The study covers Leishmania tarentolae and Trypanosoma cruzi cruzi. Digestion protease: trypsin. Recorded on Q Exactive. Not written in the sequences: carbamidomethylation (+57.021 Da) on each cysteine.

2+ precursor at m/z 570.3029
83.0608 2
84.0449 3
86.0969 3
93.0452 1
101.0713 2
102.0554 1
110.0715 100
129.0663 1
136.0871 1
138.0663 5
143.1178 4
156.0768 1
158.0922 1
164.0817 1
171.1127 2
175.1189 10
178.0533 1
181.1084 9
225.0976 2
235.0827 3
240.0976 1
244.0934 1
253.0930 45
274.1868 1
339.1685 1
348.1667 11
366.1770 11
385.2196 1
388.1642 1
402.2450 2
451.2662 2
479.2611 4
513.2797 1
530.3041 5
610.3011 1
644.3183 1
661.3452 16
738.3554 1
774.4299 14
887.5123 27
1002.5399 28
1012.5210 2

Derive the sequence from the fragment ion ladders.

The 2+ precursor ion, m/z 570.3029, has neutral mass 1138.591 Da.

With water plus a proton (19.018) as the starting point, the y ladder from the C-terminus reads:
y1 175.1189: +156.1011 = R
y2 274.1868: +99.0679 = V
y3 402.2450: +128.0582 = Q
y4 530.3041: +128.0591 = Q
y5 661.3452: +131.0411 = M
y6 774.4299: +113.0847 = L/I
y7 887.5123: +113.0824 = L/I
y8 1002.5399: +115.0276 = D
Step from the final y ion to the whole peptide (MH+): 137.06 = H

Reading the b ions from the N-terminus, with a proton (1.007) as the start:
b2 253.0930: +252.0857 = tentatively D + H, order unknown
b3 366.1770: +113.0840 = L/I
b4 479.2611: +113.0841 = L/I
b5 610.3011: +131.0400 = M
b6 738.3554: +128.0543 = Q
Last b ion to whole peptide (MH+, less water): 383.23 = a gap, left open

Answer: the peptide is HDLIMQQVR, with calculated mass 1138.592 Da. The masses do not tell L from I, so that choice is not read from the ladders.

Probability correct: 0.99
Labelled peaks: 110.0715 is H immonium, 253.0930 is b2, 1002.5399 is y8, 887.5123 is y7, 661.3452 is y5, 774.4299 is y6, 348.1667 is b3-H2O, 366.1770 is b3, 175.1189 is y1, 530.3041 is y4, 479.2611 is b4, 86.0969 is L/I immonium, 235.0827 is b2-H2O, 84.0449 is Q-NH3 immonium, 101.0713 is Q immonium, 225.0976 is a2, 451.2662 is a4, 402.2450 is y3, 158.0922 is y1-NH3, 274.1868 is y2, 385.2196 is y3-NH3, 388.1642 is int(MQQ), 644.3183 is y5-NH3, 610.3011 is b5, 738.3554 is b6, 513.2797 is y4-NH3